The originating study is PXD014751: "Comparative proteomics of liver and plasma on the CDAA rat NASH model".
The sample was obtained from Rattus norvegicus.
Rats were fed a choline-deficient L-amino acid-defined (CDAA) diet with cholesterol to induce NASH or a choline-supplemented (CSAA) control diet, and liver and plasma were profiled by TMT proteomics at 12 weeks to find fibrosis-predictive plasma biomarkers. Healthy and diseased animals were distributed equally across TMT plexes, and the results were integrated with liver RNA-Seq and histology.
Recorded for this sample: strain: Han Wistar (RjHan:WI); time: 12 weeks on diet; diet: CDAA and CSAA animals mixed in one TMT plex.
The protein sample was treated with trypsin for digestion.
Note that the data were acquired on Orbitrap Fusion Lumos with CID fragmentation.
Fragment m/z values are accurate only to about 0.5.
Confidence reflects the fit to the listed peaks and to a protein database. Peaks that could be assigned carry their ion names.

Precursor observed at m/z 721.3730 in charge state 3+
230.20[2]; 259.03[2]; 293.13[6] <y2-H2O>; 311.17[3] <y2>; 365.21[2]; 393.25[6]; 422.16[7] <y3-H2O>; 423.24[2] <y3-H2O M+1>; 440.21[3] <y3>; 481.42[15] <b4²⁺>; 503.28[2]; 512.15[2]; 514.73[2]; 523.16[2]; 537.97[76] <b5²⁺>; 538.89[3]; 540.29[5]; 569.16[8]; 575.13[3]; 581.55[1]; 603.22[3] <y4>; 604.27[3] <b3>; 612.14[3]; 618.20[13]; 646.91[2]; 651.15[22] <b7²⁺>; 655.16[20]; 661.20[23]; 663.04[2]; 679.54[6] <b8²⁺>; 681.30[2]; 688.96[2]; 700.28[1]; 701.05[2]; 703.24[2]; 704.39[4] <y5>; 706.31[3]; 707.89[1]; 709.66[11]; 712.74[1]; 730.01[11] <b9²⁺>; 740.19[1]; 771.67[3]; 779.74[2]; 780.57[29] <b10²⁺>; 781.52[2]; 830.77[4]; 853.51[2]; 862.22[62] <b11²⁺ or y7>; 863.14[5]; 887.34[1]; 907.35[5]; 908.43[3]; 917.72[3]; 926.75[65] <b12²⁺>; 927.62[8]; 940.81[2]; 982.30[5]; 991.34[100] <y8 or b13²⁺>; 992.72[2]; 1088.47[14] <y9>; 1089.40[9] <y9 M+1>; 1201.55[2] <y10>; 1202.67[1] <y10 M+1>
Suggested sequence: (tmt)-C(cam)LTK(tmt)LPEGTTYEEY
Estimated confidence: firm
Modified residues: a TMT 6/10/11-plex tag on the N-terminus, carbamidomethylation on C1 and a TMT 6/10/11-plex tag on K4; Share of listed intensity explained: 71%; Cleavages seen: 9 of 13; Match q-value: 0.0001; Observed mass: 2161.097 Da